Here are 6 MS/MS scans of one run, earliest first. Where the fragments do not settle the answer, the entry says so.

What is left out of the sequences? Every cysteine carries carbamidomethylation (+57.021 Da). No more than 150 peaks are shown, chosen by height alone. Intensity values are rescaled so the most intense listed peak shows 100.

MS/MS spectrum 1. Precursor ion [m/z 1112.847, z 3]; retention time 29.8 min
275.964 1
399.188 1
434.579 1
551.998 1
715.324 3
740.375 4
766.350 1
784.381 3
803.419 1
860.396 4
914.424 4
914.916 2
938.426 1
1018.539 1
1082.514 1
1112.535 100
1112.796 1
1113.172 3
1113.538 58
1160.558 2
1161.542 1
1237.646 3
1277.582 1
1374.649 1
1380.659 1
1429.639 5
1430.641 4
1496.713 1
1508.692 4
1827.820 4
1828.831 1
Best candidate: VPQESKDPAEGNGAQPEATPGDGDKPEETQEK picked at isotope +1 [60%]
Assignments: 399.188: PEAT internal | 715.324: y13++ | 784.381: b7 | 860.396: y7 | 1429.639: y13 | 1430.641: y13 isotope | 1508.692: b15 | 1827.820: y17 | 1828.831: y17 isotope

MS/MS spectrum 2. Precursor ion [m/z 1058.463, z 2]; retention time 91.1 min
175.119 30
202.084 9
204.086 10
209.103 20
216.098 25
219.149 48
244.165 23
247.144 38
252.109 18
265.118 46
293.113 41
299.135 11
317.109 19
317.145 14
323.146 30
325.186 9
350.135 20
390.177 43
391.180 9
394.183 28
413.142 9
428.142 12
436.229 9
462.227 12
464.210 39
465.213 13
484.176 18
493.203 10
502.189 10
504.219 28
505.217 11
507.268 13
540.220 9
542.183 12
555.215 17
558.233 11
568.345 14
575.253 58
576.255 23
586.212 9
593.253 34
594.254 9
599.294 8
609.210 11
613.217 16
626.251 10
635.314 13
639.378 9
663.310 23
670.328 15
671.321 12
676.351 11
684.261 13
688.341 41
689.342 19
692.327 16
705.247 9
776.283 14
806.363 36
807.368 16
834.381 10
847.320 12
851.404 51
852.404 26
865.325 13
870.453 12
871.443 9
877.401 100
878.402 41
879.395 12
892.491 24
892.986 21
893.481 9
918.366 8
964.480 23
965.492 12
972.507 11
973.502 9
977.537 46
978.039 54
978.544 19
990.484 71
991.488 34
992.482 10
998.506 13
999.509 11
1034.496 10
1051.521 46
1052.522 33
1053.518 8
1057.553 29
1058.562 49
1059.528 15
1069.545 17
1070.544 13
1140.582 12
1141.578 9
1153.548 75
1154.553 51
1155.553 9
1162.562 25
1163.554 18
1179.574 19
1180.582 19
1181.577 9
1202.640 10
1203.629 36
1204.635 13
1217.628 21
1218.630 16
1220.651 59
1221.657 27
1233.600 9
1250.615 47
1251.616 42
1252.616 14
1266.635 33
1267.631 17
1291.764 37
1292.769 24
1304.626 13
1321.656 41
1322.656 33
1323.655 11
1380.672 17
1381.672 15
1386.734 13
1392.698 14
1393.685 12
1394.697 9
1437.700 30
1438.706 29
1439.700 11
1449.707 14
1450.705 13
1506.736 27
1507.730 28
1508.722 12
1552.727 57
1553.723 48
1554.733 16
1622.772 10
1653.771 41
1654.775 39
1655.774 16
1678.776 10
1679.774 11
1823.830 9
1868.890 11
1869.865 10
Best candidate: YEGSGDGGAAAQSLYIANHAY picked at isotope +1 [90%]
Modified residues: none
Explained intensity: 34%
From protein: Fructose-bisphosphate aldolase C (Aldoc, P05063)
Organism: Mus musculus
Order taken from the database: Y1-E2, G5-D6, H19-Y21
Assignments: 265.118: a2 | 293.113: b2 | 317.109: GSGD internal | 323.146: ANH internal | 350.135: b3 | 390.177: y3 | 391.180: y3 isotope | 394.183: ANHA internal | 436.229: IANH internal | 504.219: y4 | 558.233: y5-NH3 | 575.253: y5 | 576.255: y5 isotope | 609.210: b6 | 671.321: y6-NH3 | 688.341: y6 | 689.342: y6 isotope | 705.247: b8-H2O | 776.283: b9-H2O | 834.381: y7-NH3 | 847.320: b10-H2O | 851.404: y7 | 852.404: y7 isotope | 865.325: b10 | 918.366: b11-H2O | 964.480: y8 | 965.492: y8 isotope | 1034.496: y9-NH3 | 1051.521: y9 | 1052.522: y9 isotope | 1053.518: y9 2nd isotope | 1162.562: y10-NH3 | 1179.574: y10 | 1180.582: y10 isotope | 1181.577: y10 2nd isotope | 1233.600: y11-NH3 | 1250.615: y11 | 1251.616: y11 isotope | 1252.616: y11 2nd isotope | 1304.626: y12-NH3 | 1321.656: y12 | 1322.656: y12 isotope | 1323.655: y12 2nd isotope | 1392.698: y13 | 1449.707: y14 | 1450.705: y14 isotope | 1506.736: y15 | 1507.730: y15 isotope | 1508.722: y15 2nd isotope | 1678.776: y17 | 1679.774: y17 isotope

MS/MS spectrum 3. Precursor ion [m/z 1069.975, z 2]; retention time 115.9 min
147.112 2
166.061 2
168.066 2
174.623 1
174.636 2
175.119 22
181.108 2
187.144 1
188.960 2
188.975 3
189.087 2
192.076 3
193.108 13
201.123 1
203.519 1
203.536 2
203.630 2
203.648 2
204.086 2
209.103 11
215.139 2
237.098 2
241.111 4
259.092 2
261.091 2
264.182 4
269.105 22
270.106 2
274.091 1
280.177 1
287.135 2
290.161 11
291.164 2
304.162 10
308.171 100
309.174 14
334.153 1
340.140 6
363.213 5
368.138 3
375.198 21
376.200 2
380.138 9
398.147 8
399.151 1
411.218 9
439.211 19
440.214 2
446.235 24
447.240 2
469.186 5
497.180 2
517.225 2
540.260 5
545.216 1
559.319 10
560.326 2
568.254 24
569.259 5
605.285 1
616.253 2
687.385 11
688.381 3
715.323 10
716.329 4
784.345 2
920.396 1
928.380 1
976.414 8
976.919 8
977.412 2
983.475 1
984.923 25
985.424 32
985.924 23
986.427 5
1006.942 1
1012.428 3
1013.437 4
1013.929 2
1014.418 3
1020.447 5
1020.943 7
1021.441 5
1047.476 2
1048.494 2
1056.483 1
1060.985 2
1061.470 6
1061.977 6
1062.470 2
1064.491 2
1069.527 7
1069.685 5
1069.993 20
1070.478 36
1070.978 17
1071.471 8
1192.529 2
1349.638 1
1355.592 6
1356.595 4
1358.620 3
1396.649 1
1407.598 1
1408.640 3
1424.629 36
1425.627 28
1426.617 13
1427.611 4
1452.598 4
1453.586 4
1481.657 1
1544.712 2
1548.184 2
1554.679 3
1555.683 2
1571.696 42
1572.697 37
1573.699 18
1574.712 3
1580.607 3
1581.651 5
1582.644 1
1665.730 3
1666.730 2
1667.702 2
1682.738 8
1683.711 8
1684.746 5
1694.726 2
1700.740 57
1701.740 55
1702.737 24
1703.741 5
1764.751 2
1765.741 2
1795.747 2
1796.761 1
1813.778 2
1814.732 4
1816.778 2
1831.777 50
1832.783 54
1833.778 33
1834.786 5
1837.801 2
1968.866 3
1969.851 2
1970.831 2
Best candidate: no confident match

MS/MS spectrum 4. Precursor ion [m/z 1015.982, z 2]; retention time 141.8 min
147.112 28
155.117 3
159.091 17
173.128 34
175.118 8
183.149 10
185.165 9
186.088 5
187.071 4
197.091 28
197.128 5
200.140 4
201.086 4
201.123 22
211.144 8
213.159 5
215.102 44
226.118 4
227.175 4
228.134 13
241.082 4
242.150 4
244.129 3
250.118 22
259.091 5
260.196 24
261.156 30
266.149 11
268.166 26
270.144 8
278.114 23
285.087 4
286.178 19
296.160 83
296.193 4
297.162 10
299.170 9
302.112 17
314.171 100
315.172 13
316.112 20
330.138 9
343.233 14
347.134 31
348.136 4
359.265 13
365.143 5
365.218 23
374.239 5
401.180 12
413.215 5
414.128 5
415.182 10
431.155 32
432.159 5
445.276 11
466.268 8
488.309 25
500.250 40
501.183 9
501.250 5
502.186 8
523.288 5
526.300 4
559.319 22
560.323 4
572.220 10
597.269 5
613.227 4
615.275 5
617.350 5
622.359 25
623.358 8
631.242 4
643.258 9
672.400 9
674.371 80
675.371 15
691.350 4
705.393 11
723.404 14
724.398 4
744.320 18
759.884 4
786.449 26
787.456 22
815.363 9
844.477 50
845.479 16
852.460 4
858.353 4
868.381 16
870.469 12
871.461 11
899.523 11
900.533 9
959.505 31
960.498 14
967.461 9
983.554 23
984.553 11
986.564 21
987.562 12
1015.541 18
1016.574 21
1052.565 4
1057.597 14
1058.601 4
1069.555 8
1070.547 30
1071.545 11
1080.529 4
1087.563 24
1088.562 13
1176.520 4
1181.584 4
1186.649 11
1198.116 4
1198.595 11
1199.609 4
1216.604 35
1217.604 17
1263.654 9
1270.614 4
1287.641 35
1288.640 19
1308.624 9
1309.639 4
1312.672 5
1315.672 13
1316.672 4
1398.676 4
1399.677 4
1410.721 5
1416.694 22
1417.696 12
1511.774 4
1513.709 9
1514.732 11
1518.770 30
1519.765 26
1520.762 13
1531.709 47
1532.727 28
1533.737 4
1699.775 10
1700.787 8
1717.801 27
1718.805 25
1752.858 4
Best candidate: NYSFPLNNLVCSYDPVK picked at isotope +1 [60%]
Assignments: 147.112: y1 | 250.118: a2 | 278.114: b2 | 343.233: y3 | 347.134: b3-H2O | 348.136: b3-H2O isotope | 365.143: b3 | 759.884: y13++ | 868.381: y7 | 967.461: y8 | 1080.529: y9 | 1308.624: y11 | 1309.639: y11 isotope | 1518.770: y13 | 1519.765: y13 isotope | 1520.762: y13 2nd isotope | 1752.858: y15

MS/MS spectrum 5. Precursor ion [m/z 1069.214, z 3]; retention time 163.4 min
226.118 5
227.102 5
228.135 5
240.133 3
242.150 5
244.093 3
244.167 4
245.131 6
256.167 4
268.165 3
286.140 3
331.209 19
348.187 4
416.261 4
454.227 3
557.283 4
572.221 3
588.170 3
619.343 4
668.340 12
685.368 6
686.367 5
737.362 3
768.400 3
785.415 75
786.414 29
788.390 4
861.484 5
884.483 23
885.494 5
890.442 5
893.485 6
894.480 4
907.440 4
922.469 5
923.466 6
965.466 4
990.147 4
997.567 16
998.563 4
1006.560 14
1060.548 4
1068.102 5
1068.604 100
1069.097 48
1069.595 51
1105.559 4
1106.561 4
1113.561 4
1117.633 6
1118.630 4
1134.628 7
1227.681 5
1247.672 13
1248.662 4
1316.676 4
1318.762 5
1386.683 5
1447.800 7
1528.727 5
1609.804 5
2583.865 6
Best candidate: LMVVGNAPESIQFVLDEDSYLVPELDGVR picked at isotope +1 [90%]
Modified residues: none
Explained intensity: 37%
From protein: Vacuolar protein sorting-associated protein 16 homolog (Vps16, Q920Q4)
Organism: Mus musculus
Order taken from the database: L1-M2, V3-A7, P8-D18, S19-Y20, P23-D26, G27-R29
Assignments: 227.102: PE internal | 242.150: IQ internal | 245.131: b2 | 256.167: VVG internal | 286.140: LDG internal | 331.209: y3 | 668.340: b7-NH3 | 685.368: b7 | 686.367: b7 isotope | 737.362: y13-H2O++ | 785.415: y7 | 786.414: y7 isotope | 884.483: y8 | 885.494: y8 isotope | 997.567: y9 | 998.563: y9 isotope | 1247.672: y11

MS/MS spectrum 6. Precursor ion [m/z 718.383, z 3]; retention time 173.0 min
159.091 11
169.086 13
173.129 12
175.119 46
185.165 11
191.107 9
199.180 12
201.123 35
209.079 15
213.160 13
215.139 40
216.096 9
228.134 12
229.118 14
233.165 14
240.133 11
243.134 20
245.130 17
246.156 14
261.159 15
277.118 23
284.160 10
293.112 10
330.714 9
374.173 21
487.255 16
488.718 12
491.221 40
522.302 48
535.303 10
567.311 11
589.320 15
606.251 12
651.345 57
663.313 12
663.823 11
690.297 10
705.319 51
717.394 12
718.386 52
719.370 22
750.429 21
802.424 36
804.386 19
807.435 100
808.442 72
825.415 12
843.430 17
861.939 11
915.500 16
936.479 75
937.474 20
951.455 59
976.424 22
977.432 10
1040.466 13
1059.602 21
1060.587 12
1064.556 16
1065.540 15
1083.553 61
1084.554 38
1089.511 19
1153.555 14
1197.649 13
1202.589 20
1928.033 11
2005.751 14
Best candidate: ELVQPFEILFEGVEYIAR picked at isotope +1 [99%]
Modified residues: none
Explained intensity: 53%
From protein: Dipeptidyl peptidase 8 (Dpp8, Q80YA7)
Organism: Mus musculus
Order taken from the database: E1-L2, V3-P5, F6-E7, G12-V13, Y15-I16
Assignments: 175.119: y1 | 185.165: LV-CO internal | 201.123: VE-CO internal | 213.160: LV internal | 215.139: a2 | 228.134: VQ internal | 229.118: VE internal | 233.165: LF-CO internal | 243.134: b2 | 245.130: PF internal | 246.156: y2 | 261.159: LF internal | 277.118: FE internal | 293.112: EY internal | 374.173: PFE internal | 487.255: PFEI internal | 522.302: y4 | 567.311: b5 | 651.345: y5 | 807.435: y7 | 808.442: y7 isotope | 825.415: b7-H2O | 843.430: b7 | 936.479: y8 | 1065.540: y9-H2O | 1083.553: y9 | 1084.554: y9 isotope

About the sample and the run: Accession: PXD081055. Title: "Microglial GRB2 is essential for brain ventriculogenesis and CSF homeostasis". The specimen is from Mus musculus. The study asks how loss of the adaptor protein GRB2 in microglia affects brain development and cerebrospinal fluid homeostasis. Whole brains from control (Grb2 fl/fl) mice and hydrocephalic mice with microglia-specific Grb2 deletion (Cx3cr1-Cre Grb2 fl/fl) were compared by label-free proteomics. Conditions of this sample: material: whole brain; genotype: microglia-specific Grb2 knockout (Cx3cr1-Cre Grb2 fl/fl); health: hydrocephalus. enzyme=trypsin. Tandem mass spectra were obtained on Q Exactive Plus by means of HCD fragmentation.